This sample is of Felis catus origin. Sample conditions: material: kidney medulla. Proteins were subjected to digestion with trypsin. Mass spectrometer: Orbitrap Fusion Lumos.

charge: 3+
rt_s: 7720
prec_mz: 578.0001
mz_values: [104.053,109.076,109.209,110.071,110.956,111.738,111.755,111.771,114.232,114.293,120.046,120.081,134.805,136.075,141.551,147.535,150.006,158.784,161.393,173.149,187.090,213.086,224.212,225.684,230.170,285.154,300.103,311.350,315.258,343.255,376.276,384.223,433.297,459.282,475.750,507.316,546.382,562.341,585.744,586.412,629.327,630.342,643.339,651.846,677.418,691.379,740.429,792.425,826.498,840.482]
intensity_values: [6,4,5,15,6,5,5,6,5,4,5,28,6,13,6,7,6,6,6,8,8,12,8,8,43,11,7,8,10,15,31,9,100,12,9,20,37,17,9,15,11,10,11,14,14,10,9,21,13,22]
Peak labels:
433.297,y2
230.170,tag ion
546.382,y3
376.276,y1
677.418,y4
285.154,b3
740.429,b8
384.223,b4
104.053,immonium M
Candidate: VGQVVLSGVDTMLGK(tmt) - very high
Mass error: -1.1 ppm
Bonds covered: 7 of 14
Protein match: Perilipin (PLIN3, A0ABI8AS21)
Position in protein: 191-205
Order not shown by the fragments: V1-Q3, V5-G8, V9-T11